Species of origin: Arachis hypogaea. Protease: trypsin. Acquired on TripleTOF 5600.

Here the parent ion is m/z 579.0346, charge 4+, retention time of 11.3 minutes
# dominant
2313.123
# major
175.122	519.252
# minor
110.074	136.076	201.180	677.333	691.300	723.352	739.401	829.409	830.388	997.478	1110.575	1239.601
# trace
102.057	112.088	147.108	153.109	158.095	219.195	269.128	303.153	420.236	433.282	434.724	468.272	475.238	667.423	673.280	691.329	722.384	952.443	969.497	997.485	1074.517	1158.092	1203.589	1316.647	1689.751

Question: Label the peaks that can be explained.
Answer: y1 at 175.122, y5 at 519.252, y7 at 691.300, y10 at 1074.517, y11 at 1203.589, y12 at 1316.647, y13 2+ at 723.352, y15 at 1689.751, b1 at 468.272, b3 at 739.401, b4 2+ at 434.724, b5 at 997.485, b6 at 1110.575, b7 at 1239.601, b8 2+ at 677.333, y1-NH3 at 158.095, y7-H2O at 673.280, y8-NH3 at 830.388, b3-NH3 at 722.384, a5 at 969.497, parent at 2313.123, immonium R-NH3 at 112.088, immonium Y at 136.076

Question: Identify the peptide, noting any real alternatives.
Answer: (+304.21)-YRN(+0.98)EELENLRGDGTGER, confident

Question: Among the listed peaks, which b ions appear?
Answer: b1, b3, b4, b5, b6, b7 and b8.

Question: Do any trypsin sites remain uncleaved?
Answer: 2 missed: after R2 and R10.

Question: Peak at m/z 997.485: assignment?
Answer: m/z 997.485 is due to b5, that is, the first 5 residues (YRNEE), charge 1+.

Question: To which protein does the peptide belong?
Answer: Lipoxygenase (Ahy_A09g045487, A0A445BMH5), residues 191 to 207 (shared; other genes: 3).